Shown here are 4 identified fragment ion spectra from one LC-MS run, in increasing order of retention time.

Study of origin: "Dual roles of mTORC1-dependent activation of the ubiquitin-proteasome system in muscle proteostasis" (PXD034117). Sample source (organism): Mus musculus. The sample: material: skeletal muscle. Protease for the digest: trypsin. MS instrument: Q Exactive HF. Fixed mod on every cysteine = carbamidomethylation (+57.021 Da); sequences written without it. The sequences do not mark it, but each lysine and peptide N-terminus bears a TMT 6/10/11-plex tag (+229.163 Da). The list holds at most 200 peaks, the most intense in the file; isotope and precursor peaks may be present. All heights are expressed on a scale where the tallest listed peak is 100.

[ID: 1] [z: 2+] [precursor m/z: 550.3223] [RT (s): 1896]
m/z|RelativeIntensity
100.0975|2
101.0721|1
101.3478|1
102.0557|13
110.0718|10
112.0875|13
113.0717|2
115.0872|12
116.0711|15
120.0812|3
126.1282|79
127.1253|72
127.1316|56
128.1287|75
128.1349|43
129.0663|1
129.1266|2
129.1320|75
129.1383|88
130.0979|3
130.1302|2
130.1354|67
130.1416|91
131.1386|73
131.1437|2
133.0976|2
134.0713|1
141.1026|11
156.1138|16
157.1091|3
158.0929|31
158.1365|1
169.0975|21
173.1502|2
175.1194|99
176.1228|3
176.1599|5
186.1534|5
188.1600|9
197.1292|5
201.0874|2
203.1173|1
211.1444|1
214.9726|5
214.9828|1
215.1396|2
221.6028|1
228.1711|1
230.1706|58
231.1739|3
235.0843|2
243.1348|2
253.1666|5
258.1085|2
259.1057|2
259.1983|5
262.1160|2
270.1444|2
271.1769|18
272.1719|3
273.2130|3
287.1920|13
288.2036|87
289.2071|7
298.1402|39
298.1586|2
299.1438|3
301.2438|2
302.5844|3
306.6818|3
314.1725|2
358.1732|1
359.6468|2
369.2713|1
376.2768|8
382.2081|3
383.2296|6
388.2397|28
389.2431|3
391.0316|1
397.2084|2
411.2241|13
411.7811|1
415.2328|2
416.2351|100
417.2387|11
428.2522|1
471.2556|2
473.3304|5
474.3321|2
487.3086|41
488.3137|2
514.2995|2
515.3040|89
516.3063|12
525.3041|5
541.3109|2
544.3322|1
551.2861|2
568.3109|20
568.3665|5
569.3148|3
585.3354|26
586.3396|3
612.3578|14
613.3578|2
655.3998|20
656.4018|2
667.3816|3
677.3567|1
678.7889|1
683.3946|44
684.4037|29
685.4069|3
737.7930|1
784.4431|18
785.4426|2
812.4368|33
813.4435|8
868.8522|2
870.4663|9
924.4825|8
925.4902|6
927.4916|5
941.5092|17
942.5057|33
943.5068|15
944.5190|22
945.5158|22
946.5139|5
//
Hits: {"GEVPAELR": "99%"}
Modifications: only the fixed ones
Organism: Mus musculus
Peaks accounted for: 175.1194 (y1), 288.2036 (y2), 585.3354 (y5), 287.1920 (b1), 416.2351 (b2), 515.3040 (b3), 612.3578 (b4), 683.3946 (b5), 812.4368 (b6), 157.1091 (y1-H2O), 158.0929 (y1-NH3), 271.1769 (y2-NH3), 471.2556 (y4-NH3), 568.3109 (y5-NH3), 667.3816 (y6-NH3), 259.1983 (a1), 388.2397 (a2), 487.3086 (a3), 655.3998 (a5), 784.4431 (a6), 541.3109 (precursor-H2O++), 141.1026 (internal PA-CO), 169.0975 (internal PA), 197.1292 (internal VP), 201.0874 (internal AE), 215.1396 (internal EL-CO), 243.1348 (internal EL), 298.1402 (internal PAE), 314.1725 (internal AEL), 397.2084 (internal EVPA), 411.2241 (internal PAEL), 102.0557 (immonium E), 112.0875 (immonium R-NH3), 230.1706 (intact tag), 126.1282 (reporter), 127.1253 (reporter), 127.1316 (reporter), 128.1287 (reporter), 128.1349 (reporter), 129.1266 (reporter), 129.1320 (reporter), 129.1383 (reporter), 130.1302 (reporter), 130.1354 (reporter), 130.1416 (reporter), 131.1386 (reporter), 131.1437 (reporter), 176.1228 (y1 iso1), 231.1739 (intact tag iso1), 289.2071 (y2 iso1), 299.1438 (internal PAE iso1), 389.2431 (a2 iso1), 417.2387 (b2 iso1), 488.3137 (a3 iso1), 516.3063 (b3 iso1), 569.3148 (y5-NH3 iso1), 586.3396 (y5 iso1), 613.3578 (b4 iso1), 656.4018 (a5 iso1), 684.4037 (b5 iso1), 685.4069 (b5 iso2), 785.4426 (a6 iso1), 813.4435 (b6 iso1)

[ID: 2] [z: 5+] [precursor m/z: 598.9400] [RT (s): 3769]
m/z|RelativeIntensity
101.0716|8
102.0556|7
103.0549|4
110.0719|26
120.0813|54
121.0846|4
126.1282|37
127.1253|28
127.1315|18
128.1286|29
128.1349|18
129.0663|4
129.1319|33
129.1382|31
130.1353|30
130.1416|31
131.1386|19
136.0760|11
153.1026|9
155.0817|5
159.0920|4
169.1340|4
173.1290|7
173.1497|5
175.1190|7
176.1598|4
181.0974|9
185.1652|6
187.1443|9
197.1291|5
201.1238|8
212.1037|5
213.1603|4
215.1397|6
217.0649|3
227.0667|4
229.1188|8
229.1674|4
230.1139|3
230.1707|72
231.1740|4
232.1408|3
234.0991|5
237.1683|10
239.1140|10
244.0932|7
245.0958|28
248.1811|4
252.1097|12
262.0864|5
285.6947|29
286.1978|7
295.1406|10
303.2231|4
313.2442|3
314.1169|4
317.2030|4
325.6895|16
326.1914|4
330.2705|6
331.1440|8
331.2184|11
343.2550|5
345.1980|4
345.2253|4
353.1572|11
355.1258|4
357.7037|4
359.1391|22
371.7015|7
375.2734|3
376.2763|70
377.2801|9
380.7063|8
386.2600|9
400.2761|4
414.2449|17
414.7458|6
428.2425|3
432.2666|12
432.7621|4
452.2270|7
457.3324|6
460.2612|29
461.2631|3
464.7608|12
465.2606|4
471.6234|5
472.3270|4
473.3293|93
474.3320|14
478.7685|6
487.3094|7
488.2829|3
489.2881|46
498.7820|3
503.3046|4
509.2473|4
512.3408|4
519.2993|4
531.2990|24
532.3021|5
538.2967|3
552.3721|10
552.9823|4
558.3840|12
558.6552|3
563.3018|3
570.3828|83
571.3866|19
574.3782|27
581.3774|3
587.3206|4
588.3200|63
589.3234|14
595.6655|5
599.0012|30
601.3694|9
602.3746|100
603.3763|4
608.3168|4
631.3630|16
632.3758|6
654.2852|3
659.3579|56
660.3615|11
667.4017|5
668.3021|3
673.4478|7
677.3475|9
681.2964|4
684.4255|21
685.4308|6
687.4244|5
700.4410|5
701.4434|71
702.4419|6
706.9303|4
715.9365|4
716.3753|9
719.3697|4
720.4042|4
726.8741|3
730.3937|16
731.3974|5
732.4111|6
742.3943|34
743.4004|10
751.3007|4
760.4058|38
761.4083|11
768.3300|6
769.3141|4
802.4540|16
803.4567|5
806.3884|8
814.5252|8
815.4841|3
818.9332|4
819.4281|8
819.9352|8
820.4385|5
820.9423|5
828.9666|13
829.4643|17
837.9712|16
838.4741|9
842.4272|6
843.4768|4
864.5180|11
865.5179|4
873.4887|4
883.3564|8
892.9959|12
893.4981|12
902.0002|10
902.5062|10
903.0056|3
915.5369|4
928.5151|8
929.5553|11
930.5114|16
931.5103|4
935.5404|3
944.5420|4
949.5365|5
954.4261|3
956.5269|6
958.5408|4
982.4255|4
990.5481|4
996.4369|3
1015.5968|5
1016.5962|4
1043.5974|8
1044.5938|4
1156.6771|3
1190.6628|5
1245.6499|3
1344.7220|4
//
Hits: {"TEAGATLTVKEDQIFPM[+15.9949]NPPK": "99%"}
Modifications: oxidation on M17
Organism: Mus musculus
Peaks accounted for: 376.2763 (y1), 473.3293 (y2), 237.1683 (y2++), 570.3828 (y3), 285.6947 (y3++), 684.4255 (y4), 928.5151 (y6), 464.7608 (y6++), 538.2967 (y7++), 716.3753 (y10++), 331.2184 (b1), 460.2612 (b2), 531.2990 (b3), 588.3200 (b4), 659.3579 (b5), 760.4058 (b6), 873.4887 (b7), 715.9365 (b10++), 837.9712 (b12++), 902.0002 (b13++), 958.5408 (b14++), 552.3721 (y3-H2O), 667.4017 (y4-NH3), 864.5180 (y6-CH4SO), 432.7621 (y6-CH4SO++), 742.3943 (b6-H2O), 956.5269 (b8-H2O), 706.9303 (b10-H2O++), 828.9666 (b12-H2O++), 829.4643 (b12-NH3++), 892.9959 (b13-H2O++), 949.5365 (b14-H2O++), 303.2231 (a1), 432.2666 (a2), 503.3046 (a3), 631.3630 (a5), 732.4111 (a6), 129.0663 (internal AG), 173.1290 (internal TV-CO), 187.1443 (internal TL-CO), 197.1291 (internal TL-H2O), 201.1238 (internal TV), 212.1037 (internal NP), 215.1397 (internal TL), 230.1139 (internal GAT), 244.0932 (internal DQ), 245.0958 (internal PM[+15.9949]), 262.0864 (internal M[+15.9949]N), 359.1391 (internal PM[+15.9949]N), 457.3324 (internal VK), 487.3094 (internal KE), 558.3840 (internal TVK), 687.4244 (internal TVKE), 730.3937 (internal KEDQ), 101.0716 (immonium Q), 102.0556 (immonium E), 120.0813 (immonium F), 230.1707 (intact tag), 126.1282 (reporter), 127.1253 (reporter), 127.1315 (reporter), 128.1286 (reporter), 128.1349 (reporter), 129.1319 (reporter), 129.1382 (reporter), 130.1353 (reporter), 130.1416 (reporter), 131.1386 (reporter), 121.0846 (immonium F iso1), 231.1740 (intact tag iso1), 286.1978 (y3++ iso1), 377.2801 (y1 iso1), 461.2631 (b2 iso1), 465.2606 (y6++ iso1), 474.3320 (y2 iso1), 532.3021 (b3 iso1), 571.3866 (y3 iso1), 589.3234 (b4 iso1), 660.3615 (b5 iso1), 685.4308 (y4 iso1), 731.3974 (internal KEDQ iso1), 743.4004 (b6-H2O iso1), 761.4083 (b6 iso1), 838.4741 (b12++ iso1), 865.5179 (y6-CH4SO iso1), 893.4981 (b13-H2O++ iso1), 902.5062 (b13++ iso1), 903.0056 (b13++ iso2)

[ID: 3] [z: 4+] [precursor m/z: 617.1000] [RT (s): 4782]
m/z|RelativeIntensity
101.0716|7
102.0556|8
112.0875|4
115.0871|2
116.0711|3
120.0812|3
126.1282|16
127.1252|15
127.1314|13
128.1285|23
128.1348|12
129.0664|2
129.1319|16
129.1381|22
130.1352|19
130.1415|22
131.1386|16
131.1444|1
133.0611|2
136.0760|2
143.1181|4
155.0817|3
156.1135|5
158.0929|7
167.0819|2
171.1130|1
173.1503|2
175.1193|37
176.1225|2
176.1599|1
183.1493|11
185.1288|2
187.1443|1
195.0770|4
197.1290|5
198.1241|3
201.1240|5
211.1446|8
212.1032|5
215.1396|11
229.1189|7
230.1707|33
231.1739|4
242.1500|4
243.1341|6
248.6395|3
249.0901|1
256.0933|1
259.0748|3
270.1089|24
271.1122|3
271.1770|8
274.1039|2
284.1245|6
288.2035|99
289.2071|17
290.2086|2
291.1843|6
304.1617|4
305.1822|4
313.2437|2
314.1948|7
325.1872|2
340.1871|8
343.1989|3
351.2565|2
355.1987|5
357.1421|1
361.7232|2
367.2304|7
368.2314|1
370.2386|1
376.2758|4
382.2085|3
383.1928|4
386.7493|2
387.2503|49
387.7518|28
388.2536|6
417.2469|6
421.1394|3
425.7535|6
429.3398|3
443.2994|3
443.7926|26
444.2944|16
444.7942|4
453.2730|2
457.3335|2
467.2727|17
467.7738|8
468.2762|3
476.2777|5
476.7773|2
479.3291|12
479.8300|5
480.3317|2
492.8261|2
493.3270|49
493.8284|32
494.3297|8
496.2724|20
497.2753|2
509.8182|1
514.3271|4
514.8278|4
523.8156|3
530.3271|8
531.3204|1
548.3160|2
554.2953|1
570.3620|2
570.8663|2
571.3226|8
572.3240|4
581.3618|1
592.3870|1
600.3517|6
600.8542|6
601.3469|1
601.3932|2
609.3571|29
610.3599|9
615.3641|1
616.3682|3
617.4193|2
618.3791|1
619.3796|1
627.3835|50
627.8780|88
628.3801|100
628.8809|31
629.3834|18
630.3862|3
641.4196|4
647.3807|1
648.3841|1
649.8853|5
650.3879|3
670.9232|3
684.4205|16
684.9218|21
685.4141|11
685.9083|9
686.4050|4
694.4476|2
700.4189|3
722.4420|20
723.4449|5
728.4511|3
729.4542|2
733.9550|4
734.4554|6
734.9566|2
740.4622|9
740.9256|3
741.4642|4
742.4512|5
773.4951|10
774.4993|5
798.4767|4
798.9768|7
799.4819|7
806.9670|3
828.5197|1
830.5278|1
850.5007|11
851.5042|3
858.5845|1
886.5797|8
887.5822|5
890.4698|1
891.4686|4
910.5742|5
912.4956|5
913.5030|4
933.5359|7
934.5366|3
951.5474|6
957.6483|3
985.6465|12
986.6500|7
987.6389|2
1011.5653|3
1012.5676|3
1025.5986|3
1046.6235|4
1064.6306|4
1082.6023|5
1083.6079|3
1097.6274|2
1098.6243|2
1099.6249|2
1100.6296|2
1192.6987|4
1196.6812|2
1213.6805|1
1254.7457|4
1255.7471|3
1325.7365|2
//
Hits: {"HEIIQTLQM[+15.9949]TDGLIPLEIR": "99%"}
Modifications: oxidation on M9
Peaks accounted for: 175.1193 (y1), 288.2035 (y2), 417.2469 (y3), 530.3271 (y4), 627.3835 (y5), 314.1948 (y5++), 740.4622 (y6), 910.5742 (y8), 1025.5986 (y9), 367.2304 (b1), 496.2724 (b2), 248.6395 (b2++), 609.3571 (b3), 305.1822 (b3++), 722.4420 (b4), 361.7232 (b4++), 850.5007 (b5), 425.7535 (b5++), 951.5474 (b6), 476.2777 (b6++), 1064.6306 (b7), 1192.6987 (b8), 158.0929 (y1-NH3), 271.1770 (y2-NH3), 933.5359 (b6-H2O), 467.2727 (b6-H2O++), 1046.6235 (b7-H2O), 523.8156 (b7-H2O++), 581.3618 (a3), 694.4476 (a4), 256.0933 (internal TDG-H2O), 274.1039 (internal TDG), 325.1872 (internal IQT-H2O), 340.1871 (internal PLE), 343.1989 (internal IQT), 421.1394 (internal M[+15.9949]TDG), 453.2730 (internal IPLE), 101.0716 (immonium Q), 102.0556 (immonium E), 112.0875 (immonium R-NH3), 230.1707 (intact tag), 126.1282 (reporter), 127.1252 (reporter), 127.1314 (reporter), 128.1285 (reporter), 128.1348 (reporter), 129.1319 (reporter), 129.1381 (reporter), 130.1352 (reporter), 130.1415 (reporter), 131.1386 (reporter), 131.1444 (reporter), 176.1225 (y1 iso1), 231.1739 (intact tag iso1), 289.2071 (y2 iso1), 290.2086 (y2 iso2), 368.2314 (b1 iso1), 467.7738 (b6-H2O++ iso1), 468.2762 (b6-H2O++ iso2), 476.7773 (b6++ iso1), 497.2753 (b2 iso1), 610.3599 (b3 iso1), 723.4449 (b4 iso1), 741.4642 (y6 iso1), 851.5042 (b5 iso1), 934.5366 (b6-H2O iso1)

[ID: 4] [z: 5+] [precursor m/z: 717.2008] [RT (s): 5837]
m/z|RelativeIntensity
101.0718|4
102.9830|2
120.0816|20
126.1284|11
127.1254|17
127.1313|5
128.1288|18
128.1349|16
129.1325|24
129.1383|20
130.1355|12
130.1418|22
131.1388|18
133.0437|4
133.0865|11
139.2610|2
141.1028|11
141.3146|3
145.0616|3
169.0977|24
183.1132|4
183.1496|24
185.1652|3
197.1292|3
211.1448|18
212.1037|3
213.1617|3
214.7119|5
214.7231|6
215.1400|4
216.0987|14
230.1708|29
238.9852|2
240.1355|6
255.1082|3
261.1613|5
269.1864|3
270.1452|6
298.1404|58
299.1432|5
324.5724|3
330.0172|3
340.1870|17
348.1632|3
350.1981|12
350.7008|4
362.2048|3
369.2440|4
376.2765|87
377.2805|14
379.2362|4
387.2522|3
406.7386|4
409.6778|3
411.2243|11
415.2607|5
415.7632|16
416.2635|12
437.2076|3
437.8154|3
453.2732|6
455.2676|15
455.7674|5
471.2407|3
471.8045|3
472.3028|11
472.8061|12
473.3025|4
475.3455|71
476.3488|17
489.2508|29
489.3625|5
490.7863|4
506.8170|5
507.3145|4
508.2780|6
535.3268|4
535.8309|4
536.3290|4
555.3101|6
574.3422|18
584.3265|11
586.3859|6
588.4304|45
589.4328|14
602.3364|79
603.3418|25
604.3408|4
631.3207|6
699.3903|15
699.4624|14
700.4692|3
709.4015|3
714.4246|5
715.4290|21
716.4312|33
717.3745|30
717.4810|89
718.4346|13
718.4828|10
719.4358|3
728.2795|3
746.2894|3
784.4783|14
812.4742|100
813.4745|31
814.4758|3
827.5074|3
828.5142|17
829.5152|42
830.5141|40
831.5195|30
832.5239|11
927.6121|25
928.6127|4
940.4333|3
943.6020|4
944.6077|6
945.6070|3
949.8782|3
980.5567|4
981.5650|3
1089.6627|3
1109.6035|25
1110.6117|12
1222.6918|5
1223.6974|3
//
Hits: {"DGSIPLPAEILAGGCAGGSQVIFTNPLEIVK": "90%"}
Modifications: only the fixed ones
Organism: Mus musculus
Peaks accounted for: 376.2765 (y1), 475.3455 (y2), 588.4304 (y3), 927.6121 (y6), 489.2508 (b3), 602.3364 (b4), 699.3903 (b5), 812.4742 (b6), 980.5567 (b8), 1109.6035 (b9), 1222.6918 (b10), 699.4624 (y4-H2O), 471.2407 (b3-H2O), 584.3265 (b4-H2O), 574.3422 (a4), 784.4783 (a6), 141.1028 (internal PA-CO), 145.0616 (internal GS), 169.0977 (internal PA), 183.1496 (internal IP-CO), 185.1652 (internal VI-CO), 211.1448 (internal IP), 212.1037 (internal NP), 213.1617 (internal VI), 216.0987 (internal SQ), 261.1613 (internal IF), 298.1404 (internal PAE), 340.1870 (internal PLE), 379.2362 (internal PLPA), 411.2243 (internal LPAE), 453.2732 (internal PLEI), 508.2780 (internal PLPAE), 101.0718 (immonium Q), 120.0816 (immonium F), 133.0437 (immonium C(cam)), 230.1708 (intact tag), 126.1284 (reporter), 127.1254 (reporter), 127.1313 (reporter), 128.1288 (reporter), 128.1349 (reporter), 129.1325 (reporter), 129.1383 (reporter), 130.1355 (reporter), 130.1418 (reporter), 131.1388 (reporter), 299.1432 (internal PAE iso1), 377.2805 (y1 iso1), 476.3488 (y2 iso1), 589.4328 (y3 iso1), 603.3418 (b4 iso1), 604.3408 (b4 iso2), 700.4692 (y4-H2O iso1), 813.4745 (b6 iso1), 814.4758 (b6 iso2), 928.6127 (y6 iso1), 981.5650 (b8 iso1), 1110.6117 (b9 iso1), 1223.6974 (b10 iso1)